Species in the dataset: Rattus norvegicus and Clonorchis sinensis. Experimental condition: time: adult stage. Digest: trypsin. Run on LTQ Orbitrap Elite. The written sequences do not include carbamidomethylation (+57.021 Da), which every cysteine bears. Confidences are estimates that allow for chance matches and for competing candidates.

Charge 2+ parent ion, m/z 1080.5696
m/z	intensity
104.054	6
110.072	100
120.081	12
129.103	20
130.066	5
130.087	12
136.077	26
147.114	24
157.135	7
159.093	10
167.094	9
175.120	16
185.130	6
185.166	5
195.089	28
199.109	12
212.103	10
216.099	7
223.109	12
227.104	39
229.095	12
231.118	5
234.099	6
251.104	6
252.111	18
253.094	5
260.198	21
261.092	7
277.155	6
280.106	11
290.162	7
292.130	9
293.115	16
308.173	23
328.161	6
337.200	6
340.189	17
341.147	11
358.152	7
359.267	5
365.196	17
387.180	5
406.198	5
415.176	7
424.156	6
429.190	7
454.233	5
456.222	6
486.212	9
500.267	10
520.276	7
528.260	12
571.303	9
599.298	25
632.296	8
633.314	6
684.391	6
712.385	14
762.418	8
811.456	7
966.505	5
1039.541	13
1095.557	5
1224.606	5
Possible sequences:
- IGHGYAIVNNPEIYEMVLK | 99%
PTMs: none; Precursor mass error: +7.5 ppm; Share of listed intensity explained: 81%; Cleavages seen: 10 of 18; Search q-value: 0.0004; Observed mass: 2159.125 Da
Peaks accounted for: M immonium (104.054) | H immonium (110.072) | y1-H2O (129.103) | y1-NH3 (130.087) | Y immonium (136.077) | y1 (147.114) | AI-CO internal (157.135) | GH-CO internal (167.094) | AI internal (185.130) | GH internal (195.089) | PE-CO internal (199.109) | NP internal (212.103) | PE internal (227.104) | NN internal (229.095) | MV internal (231.118) | GHG internal (252.111) | y2 (260.198) | EM internal (261.092) | IY internal (277.155) | b3-H2O (290.162) | GYA internal (292.130) | YE internal (293.115) | b3 (308.173) | VNN internal (328.161) | a4 (337.200) | PEI internal (340.189) | NPE internal (341.147) | HGY internal (358.152) | y3 (359.267) | b4 (365.196) | EIY internal (406.198) | GHGY internal (415.176) | YEM internal (424.156) | HGYA internal (429.190) | NPEI internal (454.233) | a5 (500.267) | b10++ (520.276) | b5 (528.260) | a6 (571.303) | b6 (599.298) | PEIYE internal (632.296) | a7 (684.391) | b7 (712.385) | b8 (811.456) | b10 (1039.541)